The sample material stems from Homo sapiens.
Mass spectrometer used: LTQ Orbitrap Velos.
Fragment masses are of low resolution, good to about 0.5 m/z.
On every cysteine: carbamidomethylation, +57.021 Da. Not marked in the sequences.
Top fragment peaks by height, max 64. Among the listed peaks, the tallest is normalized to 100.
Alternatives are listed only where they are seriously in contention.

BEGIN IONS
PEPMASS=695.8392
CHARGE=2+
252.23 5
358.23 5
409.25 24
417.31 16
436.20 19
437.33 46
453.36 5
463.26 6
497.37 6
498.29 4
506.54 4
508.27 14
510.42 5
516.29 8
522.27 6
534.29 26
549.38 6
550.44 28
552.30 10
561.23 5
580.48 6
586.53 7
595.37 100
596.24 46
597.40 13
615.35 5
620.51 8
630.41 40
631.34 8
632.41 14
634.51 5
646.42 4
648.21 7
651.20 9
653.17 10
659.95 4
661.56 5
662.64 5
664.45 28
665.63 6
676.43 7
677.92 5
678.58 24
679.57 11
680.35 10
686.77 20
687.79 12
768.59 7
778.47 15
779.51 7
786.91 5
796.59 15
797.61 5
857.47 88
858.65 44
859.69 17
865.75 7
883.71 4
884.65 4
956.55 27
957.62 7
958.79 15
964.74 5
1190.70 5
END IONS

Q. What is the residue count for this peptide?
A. 12 amino acid residues.

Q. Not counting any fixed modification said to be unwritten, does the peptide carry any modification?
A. Yes, it has oxidation on M4 and oxidation on M10.

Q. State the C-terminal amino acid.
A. R, that is, arginine.

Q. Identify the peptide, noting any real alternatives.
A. SLSM[Oxidation]VYVSVM[Oxidation]SR - 0.99

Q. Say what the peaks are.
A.
y3 +M[Oxidation]SR 409.25
y4 +V 508.27
y5 +S 595.37
y7 +YV 857.47
y8 +V 956.55
y9^2 +M[Oxidation] 552.30
y10 +S 1190.70
b5 534.29
b7 +YV 796.59
y6-18 676.43
b4-18 417.31
b5-18 516.29
b7-18 778.47
p-18^2 686.77
y5 iso1 596.24
b7-18 iso1 779.51
b7 iso1 797.61
y7 iso1 858.65
y8 iso1 957.62